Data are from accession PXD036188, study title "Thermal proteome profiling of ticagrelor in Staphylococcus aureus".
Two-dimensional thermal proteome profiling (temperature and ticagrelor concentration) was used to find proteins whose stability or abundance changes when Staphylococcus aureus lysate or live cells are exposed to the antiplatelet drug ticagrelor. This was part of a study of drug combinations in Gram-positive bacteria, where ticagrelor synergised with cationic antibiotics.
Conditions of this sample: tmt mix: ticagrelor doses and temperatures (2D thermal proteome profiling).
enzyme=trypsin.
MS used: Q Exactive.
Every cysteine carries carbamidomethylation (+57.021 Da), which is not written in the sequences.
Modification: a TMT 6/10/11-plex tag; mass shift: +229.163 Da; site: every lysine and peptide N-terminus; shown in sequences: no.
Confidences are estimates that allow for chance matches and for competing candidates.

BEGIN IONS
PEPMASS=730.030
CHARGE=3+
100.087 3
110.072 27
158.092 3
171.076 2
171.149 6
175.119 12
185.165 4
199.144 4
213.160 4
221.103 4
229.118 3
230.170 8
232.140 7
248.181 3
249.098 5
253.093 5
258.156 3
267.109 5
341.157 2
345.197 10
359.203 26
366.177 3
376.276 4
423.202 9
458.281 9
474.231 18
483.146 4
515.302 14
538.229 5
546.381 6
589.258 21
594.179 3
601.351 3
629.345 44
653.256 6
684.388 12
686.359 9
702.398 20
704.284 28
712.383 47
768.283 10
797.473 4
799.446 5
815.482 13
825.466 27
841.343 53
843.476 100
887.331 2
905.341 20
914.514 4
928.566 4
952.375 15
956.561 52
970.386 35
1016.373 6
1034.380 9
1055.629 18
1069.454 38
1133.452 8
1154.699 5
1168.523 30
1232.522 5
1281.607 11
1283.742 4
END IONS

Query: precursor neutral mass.
By the relation M = (m/z − 1.00728) × 3, M is 2187.068 Da.

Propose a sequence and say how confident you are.
DLGNTLIVVEHDDDTM[Oxidation]R
Probability correct: 0.99

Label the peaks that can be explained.
y1 +R = 175.12, y3 +TM[Oxidation] = 423.20, y4 +D = 538.23, y5 +D = 653.26, y6 +D = 768.28, y7 +H = 905.34, y8 +E = 1034.38, y9 +V = 1133.45, y10 +V = 1232.52, b1 +D = 345.20, b2 +L = 458.28, b3 +G = 515.30, b4 +N = 629.35, b6 +TL = 843.48, b7 +I = 956.56, b8 +V = 1055.63, b9 +V = 1154.70, b10 +E = 1283.74, y1-NH3 = 158.09, y2-CH4SO = 258.16, y3-CH4SO = 359.20, y4-CH4SO = 474.23, y5-CH4SO = 589.26, y6-CH4SO = 704.28, y7-CH4SO = 841.34, y7-H2O = 887.33, y8-CH4SO = 970.39, y8-H2O = 1016.37, y9-CH4SO = 1069.45, y10-CH4SO = 1168.52, y11-CH4SO = 1281.61, b5-H2O = 712.38, b6-H2O = 825.47, a4 = 601.35, a6 = 815.48, a7 = 928.57, internal VV-CO = 171.15, internal IV-CO = 185.17, internal VV = 199.14, internal IV = 213.16, internal VE = 229.12, internal EH-H2O = 249.10, internal HD = 253.09, internal EH = 267.11, internal VEH = 366.18, internal HDDD = 483.15, Imm-H = 110.07, tag ion = 230.17

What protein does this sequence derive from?
UvrABC system protein A (uvrA, P63382), residues 536 to 552.

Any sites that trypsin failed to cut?
Count: 0.